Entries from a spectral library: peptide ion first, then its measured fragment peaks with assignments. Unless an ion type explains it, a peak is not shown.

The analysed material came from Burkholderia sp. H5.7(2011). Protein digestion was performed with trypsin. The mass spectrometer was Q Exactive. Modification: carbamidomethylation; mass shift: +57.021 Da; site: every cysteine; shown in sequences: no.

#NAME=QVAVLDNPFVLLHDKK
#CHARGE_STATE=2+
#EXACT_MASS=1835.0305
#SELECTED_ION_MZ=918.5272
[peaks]
(129.102,1052) <y1-H2O> / (143.118,872) <int VA-CO> / (147.113,912) <y1> / (171.113,1530) <int VA> / (200.140,9482) <a2> / (210.124,1993) <b2-H2O> / (211.108,1073) <b2-NH3> / (228.135,6816) <b2>
(253.093,1158) <int HD> / (270.183,862) <int VAV> / (275.208,3455) <y2> / (281.161,3760) <b3-H2O> / (282.143,2412) <b3-NH3> / (299.172,10000) <b3> / (328.190,839) <int VLD> / (343.161,878) <int LDN>
(370.247,1162) <a4> / (380.230,3049) <b4-H2O> / (381.216,5244) <b4-NH3> / (390.236,2263) <y3> / (398.240,3909) <b4> / (493.318,842) <b5-H2O> / (494.294,1288) <b5-NH3> / (509.283,732) <y4-H2O>
(527.295,6099) <y4> / (605.852,894) <y10^2> / (608.341,2161) <b6-H2O> / (609.329,818) <b6-NH3> / (626.352,803) <b6> / (640.379,4033) <y5> / (719.908,1042) <y12^2> / (722.387,917) <b7-H2O>
(723.374,892) <b7-NH3> / (753.464,4067) <y6> / (769.439,789) <y13^2> / (804.960,1294) <y14^2> / (836.464,809) <b15-H2O^2> / (852.538,1598) <y7> / (909.521,4036) <precursor-H2O^2> / (910.017,7202) <precursor-NH3^2>
(999.598,972) <y8> / (1096.655,8970) <y9> / (1179.638,1042) <b11-NH3> / (1193.681,858) <y10-NH3> / (1210.697,5039) <y10> / (1292.724,895) <b12-NH3> / (1308.708,823) <y11-NH3> / (1325.725,6880) <y11>
(1421.785,1114) <y12-NH3> / (1438.809,7852) <y12> / (1537.883,2959) <y13> / (1608.910,3965) <y14>
$$$$
Estimated confidence: almost certain

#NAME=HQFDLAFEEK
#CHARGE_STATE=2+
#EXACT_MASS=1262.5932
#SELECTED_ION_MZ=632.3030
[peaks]
(102.055,2000) <imm E> / (110.071,10000) <imm H> / (120.081,4604) <imm F> / (129.102,3728) <y1-H2O> / (130.086,1805) <y1-NH3> / (147.112,2981) <y1> / (248.114,583) <b2-H2O> / (249.098,3713) <b2-NH3>
(258.145,2219) <y2-H2O> / (266.125,4658) <b2> / (276.155,1945) <y2> / (387.186,565) <y3-H2O> / (395.182,598) <b3-H2O> / (405.196,499) <y3> / (552.269,847) <y4> / (623.299,966) <y5>
(712.335,1698) <b6> / (859.411,722) <b7> / (998.475,2441) <y8> / (1109.511,616) <y9-NH3> / (1126.542,794) <y9>
$$$$
Estimated confidence: almost certain

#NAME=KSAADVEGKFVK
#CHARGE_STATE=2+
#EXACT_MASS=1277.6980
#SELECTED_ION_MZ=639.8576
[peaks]
(101.108,643) <a1> / (102.055,2409) <imm E> / (129.102,10000) <y1-H2O> / (130.086,1120) <y1-NH3> / (147.113,4352) <y1> / (216.134,1943) <b2> / (246.182,961) <y2> / (258.108,6184) <int AAD>
(358.210,804) <b4> / (473.231,865) <b5> / (566.806,1050) <b11^2> / (575.809,1148) <y11^2> / (630.843,852) <precursor-H2O^2> / (631.340,2569) <precursor-NH3^2> / (707.414,1923) <y6> / (806.482,1013) <y7>
(886.466,908) <b9> / (921.506,1188) <y8> / (992.539,1101) <y9> / (1063.578,1212) <y10> / (1132.581,1009) <b11> / (1150.598,4482) <y11>
$$$$
Estimated confidence: almost certain

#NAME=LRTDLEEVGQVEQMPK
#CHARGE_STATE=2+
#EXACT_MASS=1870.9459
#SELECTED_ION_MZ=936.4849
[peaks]
(129.102,1289) <y1-H2O> / (130.087,385) <y1-NH3> / (147.113,1407) <y1> / (186.088,402) <int GQ> / (226.155,1716) <y2-H2O> / (229.119,356) <int DL> / (240.098,415) <int EQ-H2O> / (244.166,10000) <y2>
(253.166,511) <b2-NH3> / (258.110,409) <int EQ> / (270.193,173) <b2> / (285.157,403) <int VGQ> / (375.207,1758) <y3> / (414.198,181) <int EVGQ> / (485.256,333) <y4-H2O> / (486.268,1576) <b4>
(503.264,890) <y4> / (571.299,1084) <b10^2> / (614.291,161) <y5-H2O> / (620.831,782) <b11^2> / (632.311,834) <y5> / (685.351,693) <b12^2> / (728.396,976) <b6> / (731.375,669) <y6>
(749.376,877) <b13^2> / (814.901,437) <b14^2> / (857.438,1728) <b7> / (916.456,1111) <y8> / (927.483,1045) <precursor-H2O^2> / (927.968,2280) <precursor-NH3^2> / (956.510,2054) <b8> / (1013.526,688) <b9>
(1015.533,596) <y9> / (1141.586,2196) <b10> / (1144.566,429) <y10> / (1240.658,1472) <b11> / (1273.622,170) <y11> / (1341.698,354) <a12> / (1369.696,2747) <b12> / (1386.706,748) <y12>
(1469.767,521) <a13> / (1497.759,2671) <b13> / (1600.805,2602) <a14> / (1628.799,6263) <b14>
$$$$
Estimated confidence: almost certain